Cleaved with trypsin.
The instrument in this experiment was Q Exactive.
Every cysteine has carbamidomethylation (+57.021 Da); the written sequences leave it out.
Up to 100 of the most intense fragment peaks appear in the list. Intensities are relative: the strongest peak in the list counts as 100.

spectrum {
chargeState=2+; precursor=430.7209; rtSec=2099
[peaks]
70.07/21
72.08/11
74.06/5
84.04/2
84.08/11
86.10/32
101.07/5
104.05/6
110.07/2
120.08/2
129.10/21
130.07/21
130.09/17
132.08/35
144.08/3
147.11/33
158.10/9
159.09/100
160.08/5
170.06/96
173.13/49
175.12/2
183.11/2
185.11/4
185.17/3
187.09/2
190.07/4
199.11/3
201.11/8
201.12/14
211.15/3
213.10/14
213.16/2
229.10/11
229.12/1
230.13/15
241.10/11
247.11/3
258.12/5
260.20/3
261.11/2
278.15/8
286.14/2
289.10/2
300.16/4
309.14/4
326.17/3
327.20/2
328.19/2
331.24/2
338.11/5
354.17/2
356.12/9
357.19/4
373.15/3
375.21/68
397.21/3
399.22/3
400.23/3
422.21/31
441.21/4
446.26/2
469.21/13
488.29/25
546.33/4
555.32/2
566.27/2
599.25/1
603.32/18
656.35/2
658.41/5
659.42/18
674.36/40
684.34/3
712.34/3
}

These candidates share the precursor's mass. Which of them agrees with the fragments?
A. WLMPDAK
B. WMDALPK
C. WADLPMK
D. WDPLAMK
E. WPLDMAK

The answer is WADLPMK, option C. Matched b and y ions: 2 for A, 2 for B, 8 for C, 3 for D and 3 for E.

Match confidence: 0.99
What each peak is: immonium P = 70.07 | immonium K-NH3 = 84.08 | immonium L/I = 86.10 | immonium M = 104.05 | y1-H2O = 129.10 | y1-NH3 = 130.09 | y1 = 147.11 | immonium W = 159.09 | int. PM-CO = 201.11 | int. DL-CO = 201.12 | int. LP = 211.15 | int. PM = 229.10 | int. DL = 229.12 | a2 = 230.13 | b2 = 258.12 | y2 = 278.15 | int. ADL = 300.16 | int. DLP = 326.17 | y3-H2O = 357.19 | b3 = 373.15 | y3 = 375.21 | int. ADLP = 397.21 | prec-NH3^2+ = 422.21 | y4 = 488.29 | y5 = 603.32 | y6 = 674.36